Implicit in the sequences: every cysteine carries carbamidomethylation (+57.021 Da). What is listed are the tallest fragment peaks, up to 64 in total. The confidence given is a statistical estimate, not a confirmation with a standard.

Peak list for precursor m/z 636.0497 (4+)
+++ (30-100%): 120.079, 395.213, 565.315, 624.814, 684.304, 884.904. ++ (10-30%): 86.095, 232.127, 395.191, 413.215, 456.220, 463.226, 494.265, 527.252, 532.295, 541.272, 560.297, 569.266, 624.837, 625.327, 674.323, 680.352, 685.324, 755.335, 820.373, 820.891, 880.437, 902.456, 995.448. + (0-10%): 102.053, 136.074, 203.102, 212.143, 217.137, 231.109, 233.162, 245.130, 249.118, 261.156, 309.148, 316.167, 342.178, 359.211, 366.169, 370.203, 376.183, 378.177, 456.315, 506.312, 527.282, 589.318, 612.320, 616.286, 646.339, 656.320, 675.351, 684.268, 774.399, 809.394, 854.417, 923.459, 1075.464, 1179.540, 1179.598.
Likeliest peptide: GGPPFAFVEFEDPRDAEDAVYGR
Certainty: probable, 90%
Also possible: n/a
Chemical formula: C115H161N29O37 | Explained intensity: 53% | Bond coverage: 13 of 22 | Protein match: Serine/arginine-rich splicing factor 1 (SRSF1, Q07955) | Protein positions: 52-74 | Neutral mass: 2540.170 Da | Residues whose order the peaks leave open: G1-F5, F10-D12, P13-R14, Y21-R23
Peak annotations:
120.079,immonium F
136.074,immonium Y
316.167,int. PFA
378.177,y3-NH3
395.213,y3
456.220,b5
494.265,y4
527.252,b6
565.315,y5
616.286,y11-NH3 2+
624.814,y11 2+
646.339,a7
656.320,b7-H2O
674.323,b7
680.352,y6
684.304,int. PRDAED
809.394,y7
820.373,y14 2+
880.437,y8
884.904,y15 2+
902.456,b9
995.448,y9

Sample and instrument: Source organism: Homo sapiens. Protease for the digest: trypsin. Analysis was carried out on TripleTOF 5600.